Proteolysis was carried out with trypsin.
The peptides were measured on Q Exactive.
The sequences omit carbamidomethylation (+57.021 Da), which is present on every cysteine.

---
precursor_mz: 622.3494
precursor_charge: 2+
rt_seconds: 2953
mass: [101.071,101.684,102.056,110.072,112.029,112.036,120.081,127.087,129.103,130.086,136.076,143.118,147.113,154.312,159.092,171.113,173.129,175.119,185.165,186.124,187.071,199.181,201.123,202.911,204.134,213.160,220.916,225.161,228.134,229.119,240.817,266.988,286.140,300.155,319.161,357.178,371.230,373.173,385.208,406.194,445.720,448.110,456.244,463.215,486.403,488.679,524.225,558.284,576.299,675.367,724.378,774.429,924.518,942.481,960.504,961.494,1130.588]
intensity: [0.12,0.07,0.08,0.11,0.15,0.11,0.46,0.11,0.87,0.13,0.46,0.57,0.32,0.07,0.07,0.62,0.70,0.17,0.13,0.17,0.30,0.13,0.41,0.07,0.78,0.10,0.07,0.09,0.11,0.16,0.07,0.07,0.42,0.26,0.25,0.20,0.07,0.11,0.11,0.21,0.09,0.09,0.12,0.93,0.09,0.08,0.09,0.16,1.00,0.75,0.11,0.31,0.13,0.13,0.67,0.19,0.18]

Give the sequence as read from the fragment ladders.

The precursor appears at m/z 622.3494 with charge 2+; its neutral mass is 1242.684 Da.

y ladder from the C-terminus, baseline water + proton = 19.018:
y1 147.113: +128.095 = K
y2 204.134: +57.021 = G
y3 319.161: +115.027 = D
y4 406.194: +87.033 = S
y5 463.215: +57.021 = G
y6 576.299: +113.084 = L/I
y7 675.367: +99.068 = V
y8 774.429: +99.062 = V
y ion 960.504: +186.075 = perhaps W, or A + D, or E + G (order unknown)
Beyond the last y ion, up to the whole peptide (MH+): 283.19 = a gap of unknown composition

Putting the steps together: [283.19][186.075]VVLGSDGK. This is not a full sequence. L stands for leucine or isoleucine, which have the same mass.

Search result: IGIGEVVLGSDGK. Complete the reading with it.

Gap 283.19 -> IGI (283.190)
Gap 186.075 -> GE (186.064)
Peptide mass: 1242.682 Da (calculated).

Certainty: 99%
Explained peaks: 147.113 y1, 204.134 y2, 319.161 y3, 406.194 y4, 463.215 y5, 576.299 y6, 675.367 y7, 774.429 y8, 960.504 y10, 171.113 b2, 129.103 y1-H2O, 130.086 y1-NH3, 186.124 y2-H2O, 558.284 y6-H2O, 942.481 y10-H2O, 143.118 a2, 185.165 internal VL-CO, 187.071 internal GE, 201.123 internal EV-CO, 213.160 internal VL, 228.134 internal GIG, 229.119 internal EV, 286.140 internal GEV, 300.155 internal IGE, 357.178 internal GIGE, 373.173 internal LGSD, 385.208 internal GEVV, 102.056 imm. E